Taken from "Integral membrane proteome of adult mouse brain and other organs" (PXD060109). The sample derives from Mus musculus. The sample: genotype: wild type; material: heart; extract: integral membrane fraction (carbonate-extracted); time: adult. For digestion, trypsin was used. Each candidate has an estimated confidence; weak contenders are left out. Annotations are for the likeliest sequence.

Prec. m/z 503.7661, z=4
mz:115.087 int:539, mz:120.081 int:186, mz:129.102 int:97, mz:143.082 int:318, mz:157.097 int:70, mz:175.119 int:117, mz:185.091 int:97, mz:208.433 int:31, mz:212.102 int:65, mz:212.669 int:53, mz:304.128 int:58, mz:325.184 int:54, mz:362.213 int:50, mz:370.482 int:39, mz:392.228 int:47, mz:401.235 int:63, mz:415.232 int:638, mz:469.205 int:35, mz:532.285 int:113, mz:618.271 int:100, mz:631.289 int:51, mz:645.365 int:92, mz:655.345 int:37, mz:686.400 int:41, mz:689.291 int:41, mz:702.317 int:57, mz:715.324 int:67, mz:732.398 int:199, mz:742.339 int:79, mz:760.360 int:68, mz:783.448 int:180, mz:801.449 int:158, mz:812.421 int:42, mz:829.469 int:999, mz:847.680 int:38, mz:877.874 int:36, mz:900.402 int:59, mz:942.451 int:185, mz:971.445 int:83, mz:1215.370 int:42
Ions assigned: a2 at 115.087, b2 at 143.082, internal-PS-CO at 157.097, y1 at 175.119, internal-PS at 185.091, b3-H2O at 212.102, y7++ at 415.232, y4 at 532.285, y5 at 645.365, internal-PSISNK(+27.99) at 655.345, y6 at 732.398, b8-H2O at 742.339, b8 at 760.360, y7-NH3 at 812.421, y7 at 829.469, b10 at 971.445
Candidate sequences:
#1 AASGTKEDPNLVPSISNK(+27.99)R [very low]
#2 AASGTKEDPNLVPSIS(+27.99)NKR [very low]
Precursor neutral mass: 2011.035 Da